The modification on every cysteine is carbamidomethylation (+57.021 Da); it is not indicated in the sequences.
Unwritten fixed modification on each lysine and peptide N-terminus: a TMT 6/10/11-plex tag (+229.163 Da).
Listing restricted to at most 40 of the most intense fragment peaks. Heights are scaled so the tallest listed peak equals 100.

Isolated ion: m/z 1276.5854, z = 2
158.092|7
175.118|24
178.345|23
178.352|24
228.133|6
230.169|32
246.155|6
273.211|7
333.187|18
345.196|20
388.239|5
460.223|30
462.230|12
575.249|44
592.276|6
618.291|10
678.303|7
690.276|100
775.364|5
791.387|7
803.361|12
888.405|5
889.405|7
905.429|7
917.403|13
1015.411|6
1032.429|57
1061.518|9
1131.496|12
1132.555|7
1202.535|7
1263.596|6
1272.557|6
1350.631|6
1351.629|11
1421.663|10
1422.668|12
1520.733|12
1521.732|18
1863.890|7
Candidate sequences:
  DDDDINDVASMAGVNLSEESAR, probability 99%
Modifications: only the fixed ones | Monoisotopic mass: 2551.1547 Da | Error: +0.6 ppm | Matched intensity: 84% | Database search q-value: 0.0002 | Precursor neutral mass: 2551.156 Da | Residues whose order the peaks leave open: G13-V14, S17-E18
Ions assigned:
158.092|7 (y1-NH3)
175.118|24 (y1)
178.345|23 (?)
178.352|24 (?)
228.133|6 (int(IN))
230.169|32 (whole tag)
246.155|6 (y2)
273.211|7 (?)
333.187|18 (y3)
345.196|20 (b1)
388.239|5 (?)
460.223|30 (b2)
462.230|12 (y4)
575.249|44 (b3)
592.276|6 (?)
618.291|10 (?)
678.303|7 (y6)
690.276|100 (b4)
775.364|5 (a5)
791.387|7 (y7)
803.361|12 (b5)
888.405|5 (y8-NH3)
889.405|7 (a6)
905.429|7 (y8)
917.403|13 (b6)
1015.411|6 (b7-NH3)
1032.429|57 (b7)
1061.518|9 (y10)
1131.496|12 (b8)
1132.555|7 (y11)
1202.535|7 (b9)
1263.596|6 (y12)
1272.557|6 (?)
1350.631|6 (y13)
1351.629|11 (?)
1421.663|10 (y14)
1422.668|12 (y14 13C)
1520.733|12 (y15)
1521.732|18 (y15 13C)
1863.890|7 (?)

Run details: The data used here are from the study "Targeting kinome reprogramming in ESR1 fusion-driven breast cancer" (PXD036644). Species listed for the study: Homo sapiens and Mus musculus. The peptides result from digestion with trypsin. MS instrument: LTQ Orbitrap | fragmentation: HCD.